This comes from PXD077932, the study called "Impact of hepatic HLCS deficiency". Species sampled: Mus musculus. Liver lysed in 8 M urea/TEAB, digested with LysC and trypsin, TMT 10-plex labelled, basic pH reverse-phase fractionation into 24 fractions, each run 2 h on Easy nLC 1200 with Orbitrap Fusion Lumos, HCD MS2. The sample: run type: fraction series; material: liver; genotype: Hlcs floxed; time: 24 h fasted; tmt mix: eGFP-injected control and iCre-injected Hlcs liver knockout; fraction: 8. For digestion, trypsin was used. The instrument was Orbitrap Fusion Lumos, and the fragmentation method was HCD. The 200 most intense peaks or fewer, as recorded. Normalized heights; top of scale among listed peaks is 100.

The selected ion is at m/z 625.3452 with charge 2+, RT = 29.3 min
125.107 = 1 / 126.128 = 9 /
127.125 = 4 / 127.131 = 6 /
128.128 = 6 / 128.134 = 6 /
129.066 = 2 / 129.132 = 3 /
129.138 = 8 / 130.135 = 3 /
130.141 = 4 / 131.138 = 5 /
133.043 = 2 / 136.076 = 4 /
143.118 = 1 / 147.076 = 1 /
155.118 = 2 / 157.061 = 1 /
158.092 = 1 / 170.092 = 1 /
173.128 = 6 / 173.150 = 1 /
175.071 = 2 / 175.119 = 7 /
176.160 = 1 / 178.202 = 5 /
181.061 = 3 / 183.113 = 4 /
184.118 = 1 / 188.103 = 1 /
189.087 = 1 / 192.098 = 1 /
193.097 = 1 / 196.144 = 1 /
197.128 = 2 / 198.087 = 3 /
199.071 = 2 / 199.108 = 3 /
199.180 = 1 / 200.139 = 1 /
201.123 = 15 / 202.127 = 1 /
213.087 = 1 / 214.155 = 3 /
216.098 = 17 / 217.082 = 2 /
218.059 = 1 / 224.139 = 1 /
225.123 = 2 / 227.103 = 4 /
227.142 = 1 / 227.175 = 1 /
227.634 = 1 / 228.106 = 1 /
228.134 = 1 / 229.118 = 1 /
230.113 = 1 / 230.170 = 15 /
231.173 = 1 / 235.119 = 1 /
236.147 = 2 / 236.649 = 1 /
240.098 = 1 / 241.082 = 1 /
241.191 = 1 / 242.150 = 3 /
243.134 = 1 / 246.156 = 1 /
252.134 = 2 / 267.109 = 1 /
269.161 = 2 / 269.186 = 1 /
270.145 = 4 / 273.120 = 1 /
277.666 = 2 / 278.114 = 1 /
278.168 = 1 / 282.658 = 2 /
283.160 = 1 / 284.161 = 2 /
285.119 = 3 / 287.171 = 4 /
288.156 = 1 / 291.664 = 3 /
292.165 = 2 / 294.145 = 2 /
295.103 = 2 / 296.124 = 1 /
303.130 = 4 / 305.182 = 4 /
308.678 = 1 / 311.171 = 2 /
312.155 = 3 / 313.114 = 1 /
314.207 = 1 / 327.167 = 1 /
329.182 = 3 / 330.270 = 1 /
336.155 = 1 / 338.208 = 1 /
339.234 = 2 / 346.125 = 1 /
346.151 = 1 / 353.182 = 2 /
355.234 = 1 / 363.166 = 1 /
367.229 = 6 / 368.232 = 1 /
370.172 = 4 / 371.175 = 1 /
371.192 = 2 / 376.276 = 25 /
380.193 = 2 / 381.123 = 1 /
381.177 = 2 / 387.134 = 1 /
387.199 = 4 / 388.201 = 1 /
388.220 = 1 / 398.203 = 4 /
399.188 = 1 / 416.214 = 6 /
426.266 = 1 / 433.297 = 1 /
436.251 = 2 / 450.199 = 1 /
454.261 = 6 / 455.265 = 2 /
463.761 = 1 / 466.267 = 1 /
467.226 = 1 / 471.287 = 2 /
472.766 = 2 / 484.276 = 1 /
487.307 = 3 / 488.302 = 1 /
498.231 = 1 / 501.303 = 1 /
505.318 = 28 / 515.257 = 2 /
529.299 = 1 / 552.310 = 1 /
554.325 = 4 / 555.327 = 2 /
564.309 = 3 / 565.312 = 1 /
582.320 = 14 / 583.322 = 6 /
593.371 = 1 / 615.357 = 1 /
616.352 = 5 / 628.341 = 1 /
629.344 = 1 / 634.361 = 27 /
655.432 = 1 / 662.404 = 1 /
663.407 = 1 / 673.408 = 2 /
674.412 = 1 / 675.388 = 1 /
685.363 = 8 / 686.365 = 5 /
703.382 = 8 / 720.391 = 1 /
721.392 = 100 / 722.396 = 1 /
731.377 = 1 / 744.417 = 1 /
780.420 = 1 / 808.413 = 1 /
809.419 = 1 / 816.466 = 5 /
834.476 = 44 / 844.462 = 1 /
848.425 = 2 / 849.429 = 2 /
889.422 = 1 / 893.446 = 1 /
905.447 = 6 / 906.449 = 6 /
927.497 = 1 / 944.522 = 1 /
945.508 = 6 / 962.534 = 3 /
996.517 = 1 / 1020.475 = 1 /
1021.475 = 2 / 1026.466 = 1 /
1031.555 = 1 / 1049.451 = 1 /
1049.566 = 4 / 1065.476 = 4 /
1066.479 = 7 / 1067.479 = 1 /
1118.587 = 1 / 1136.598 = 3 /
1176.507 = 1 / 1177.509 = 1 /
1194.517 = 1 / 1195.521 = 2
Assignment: LSSQLSEEK[TMT6plex]
Certainty: 0.99
Other candidates: none
Molecular formula: C50[13C]4H93N12[15N]O20
Calculated mass: 1248.6764 Da
Precursor mass error: -0.5 ppm
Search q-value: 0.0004
Explained peaks: reporter = 126.128 | reporter = 127.125 | reporter = 127.131 | reporter = 128.128 | reporter = 128.134 | reporter = 129.132 | reporter = 129.138 | reporter = 130.135 | reporter = 130.141 | reporter = 131.138 | internal SS-CO = 147.076 | internal SS-H2O = 157.061 | a2 = 173.128 | internal SS = 175.071 | b2-H2O = 183.113 | b2-H2O iso1 = 184.118 | internal SQ-CO = 188.103 | internal SE-CO = 189.087 | internal SQ-H2O = 198.087 | internal SE-H2O = 199.071 | b2 = 201.123 | b2 iso1 = 202.127 | internal QL-CO = 214.155 | internal SQ = 216.098 | internal SE = 217.082 | whole tag = 230.170 | whole tag iso1 = 231.173 | internal QL = 242.150 | b3-H2O = 270.145 | internal SSQ-H2O = 285.119 | b3 = 288.156 | internal SSQ = 303.130 | internal SQL-H2O = 311.171 | internal SQL = 329.182 | internal SEE = 346.125 | y1 = 376.276 | a4 = 388.220 | b4-H2O = 398.203 | b4-NH3 = 399.188 | b4 = 416.214 | y6-H2O²⁺ = 472.766 | y2-H2O = 487.307 | a5 = 501.303 | y2 = 505.318 | b5 = 529.299 | y3-H2O = 616.352 | y3 = 634.361 | y4-H2O = 703.382 | y4 = 721.392 | y4 iso1 = 722.396 | y5-H2O = 816.466 | y5 = 834.476 | y6-H2O = 944.522 | y6-NH3 = 945.508 | y6 = 962.534 | y7-H2O = 1031.555 | y7 = 1049.566 | y8-H2O = 1118.587 | y8 = 1136.598